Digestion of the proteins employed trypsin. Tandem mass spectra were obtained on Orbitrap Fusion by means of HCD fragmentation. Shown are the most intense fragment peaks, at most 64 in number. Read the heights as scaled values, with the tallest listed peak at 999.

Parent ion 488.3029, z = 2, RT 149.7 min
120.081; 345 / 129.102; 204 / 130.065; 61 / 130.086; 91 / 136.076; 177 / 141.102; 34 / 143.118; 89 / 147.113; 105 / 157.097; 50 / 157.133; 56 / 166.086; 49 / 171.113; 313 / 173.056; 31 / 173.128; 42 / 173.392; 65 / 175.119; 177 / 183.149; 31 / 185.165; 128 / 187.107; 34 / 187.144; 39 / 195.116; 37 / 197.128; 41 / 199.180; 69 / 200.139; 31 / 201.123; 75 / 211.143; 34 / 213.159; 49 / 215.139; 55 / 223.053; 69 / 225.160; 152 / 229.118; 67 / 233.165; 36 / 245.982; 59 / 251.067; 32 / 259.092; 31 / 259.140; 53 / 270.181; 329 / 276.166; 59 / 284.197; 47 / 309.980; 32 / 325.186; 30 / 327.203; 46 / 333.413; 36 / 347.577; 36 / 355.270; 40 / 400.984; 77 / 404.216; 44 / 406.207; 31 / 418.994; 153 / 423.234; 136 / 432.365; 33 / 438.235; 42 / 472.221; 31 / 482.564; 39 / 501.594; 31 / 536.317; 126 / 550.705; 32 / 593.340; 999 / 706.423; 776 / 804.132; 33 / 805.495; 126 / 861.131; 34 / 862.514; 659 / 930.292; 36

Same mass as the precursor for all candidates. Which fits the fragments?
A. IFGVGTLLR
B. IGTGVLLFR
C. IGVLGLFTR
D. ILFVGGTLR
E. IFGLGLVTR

Selected: C, IGVLGLFTR. Matched b and y ions: 2 for A, 4 for B, 10 for C, 2 for D and 3 for E.

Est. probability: 99%
Assignments:
imm. F 120.081
internal GV-CO 129.102
a2 143.118
internal GV 157.097
b2 171.113
y1 175.119
internal VL-CO 185.165
internal VL 213.159
y2-NH3 259.140
b3 270.181
y2 276.166
internal LGL 284.197
internal GVLG 327.203
y3-NH3 406.207
y3 423.234
y4 536.317
y5 593.340
y6 706.423
y7 805.495
y8 862.514